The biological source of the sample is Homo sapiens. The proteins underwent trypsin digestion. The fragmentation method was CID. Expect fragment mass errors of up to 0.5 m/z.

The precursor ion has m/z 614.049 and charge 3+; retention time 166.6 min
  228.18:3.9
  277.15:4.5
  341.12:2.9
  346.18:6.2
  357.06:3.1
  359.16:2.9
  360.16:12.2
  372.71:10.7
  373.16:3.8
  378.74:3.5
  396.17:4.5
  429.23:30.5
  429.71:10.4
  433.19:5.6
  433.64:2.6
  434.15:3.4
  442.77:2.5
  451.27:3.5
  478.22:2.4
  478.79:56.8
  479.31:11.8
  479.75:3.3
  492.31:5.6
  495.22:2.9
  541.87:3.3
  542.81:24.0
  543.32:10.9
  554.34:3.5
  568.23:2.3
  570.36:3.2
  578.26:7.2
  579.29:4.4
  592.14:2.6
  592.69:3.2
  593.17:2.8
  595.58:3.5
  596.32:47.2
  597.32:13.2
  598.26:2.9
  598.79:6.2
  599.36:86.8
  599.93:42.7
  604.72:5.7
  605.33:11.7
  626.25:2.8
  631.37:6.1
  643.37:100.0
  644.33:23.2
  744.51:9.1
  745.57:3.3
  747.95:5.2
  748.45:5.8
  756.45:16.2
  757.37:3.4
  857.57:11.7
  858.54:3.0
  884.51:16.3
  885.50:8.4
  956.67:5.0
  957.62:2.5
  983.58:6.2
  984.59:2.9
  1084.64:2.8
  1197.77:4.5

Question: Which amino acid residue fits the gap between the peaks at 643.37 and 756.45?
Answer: Between the peaks lies a gap of 113.08, matching leucine or isoleucine (L/I), for which the residue mass is 113.08.

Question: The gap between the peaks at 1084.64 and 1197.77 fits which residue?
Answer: That is a gap of 113.13, so it matches leucine or isoleucine (L/I) (residue mass 113.08).

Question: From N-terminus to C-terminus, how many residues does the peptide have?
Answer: Its length is 14 residues.

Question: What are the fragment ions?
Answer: 346.18 -> y3 +GNR; 433.19 -> y4 +S; 643.37 -> y6 +PL; 756.45 -> y7 +L; 378.74 -> y7^2+; 884.51 -> y8 +Q; 442.77 -> y8^2+; 983.58 -> y9 +V; 492.31 -> y9^2+; 605.33 -> y11^2+ +IL; 631.37 -> b3 +[TMTpro]-LVN; 744.51 -> b4 +I; 372.71 -> b4^2+; 857.57 -> b5 +L; 429.23 -> b5^2+; 956.67 -> b6 +V; 478.79 -> b6^2+; 1084.64 -> b7 +Q; 542.81 -> b7^2+; 1197.77 -> b8 +L; 599.36 -> b8^2+; 747.95 -> b11^2+ +PLS; 596.32 -> y11-H2O^2+; 644.33 -> y6 isotope; 745.57 -> b4 isotope; 757.37 -> y7 isotope; 858.54 -> b5 isotope; 885.50 -> y8 isotope; 957.62 -> b6 isotope; 984.59 -> y9 isotope

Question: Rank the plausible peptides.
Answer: [TMTpro]-LVNILVQLPLSGNR (99%)

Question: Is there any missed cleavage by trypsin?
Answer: The peptide contains none.

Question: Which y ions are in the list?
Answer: y3, y4, y6, y7, y8, y9 and y11.

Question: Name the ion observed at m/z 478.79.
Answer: m/z 478.79 = b6^2+; the first 6 residues (LVNILV), charge 2+.

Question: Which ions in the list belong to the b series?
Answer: b3, b4, b5, b6, b7, b8 and b11.